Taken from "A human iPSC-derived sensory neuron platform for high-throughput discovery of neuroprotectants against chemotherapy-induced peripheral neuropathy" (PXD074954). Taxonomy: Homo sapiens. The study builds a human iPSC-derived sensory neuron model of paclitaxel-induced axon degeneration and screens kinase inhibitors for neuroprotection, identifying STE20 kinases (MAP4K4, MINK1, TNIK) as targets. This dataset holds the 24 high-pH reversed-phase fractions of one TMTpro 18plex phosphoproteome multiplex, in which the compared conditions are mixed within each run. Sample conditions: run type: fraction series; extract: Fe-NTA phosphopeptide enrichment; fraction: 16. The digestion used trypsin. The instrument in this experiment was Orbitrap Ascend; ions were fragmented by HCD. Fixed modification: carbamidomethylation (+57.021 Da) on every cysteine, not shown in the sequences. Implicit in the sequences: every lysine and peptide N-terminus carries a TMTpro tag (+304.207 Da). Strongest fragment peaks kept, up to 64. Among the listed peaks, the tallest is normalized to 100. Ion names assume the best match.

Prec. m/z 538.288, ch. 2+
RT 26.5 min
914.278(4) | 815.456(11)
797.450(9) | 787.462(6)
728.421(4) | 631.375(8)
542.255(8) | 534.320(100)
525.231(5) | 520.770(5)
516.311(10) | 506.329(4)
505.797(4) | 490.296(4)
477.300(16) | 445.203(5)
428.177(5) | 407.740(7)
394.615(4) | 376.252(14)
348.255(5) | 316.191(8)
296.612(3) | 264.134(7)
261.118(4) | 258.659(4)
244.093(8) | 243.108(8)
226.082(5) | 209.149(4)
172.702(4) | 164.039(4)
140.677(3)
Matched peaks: 243.108 y2-H2O, 244.093 y2-NH3, 261.118 y2, 348.255 a1, 376.252 b1, 428.177 y4-NH3, 445.203 y4, 477.300 b2, 506.329 a3, 516.311 b3-H2O, 525.231 y5-NH3, 534.320 b3, 542.255 y5, 631.375 b4, 728.421 b5, 787.462 a6, 797.450 b6-H2O, 815.456 b6
Possible peptides:
  ATGPPSQN | 0.99
PTMs: only the fixed ones
Elemental formula: C39[13C]7H75N11[15N]2O16
Calculated mass: 1074.5630 Da
Explained intensity: 77%
Backbone bonds with an ion: 6 of 7
Protein's organism: Homo sapiens
Specificity: one end was not made by the enzyme
Order not fixed by the main ion series: Q7-N8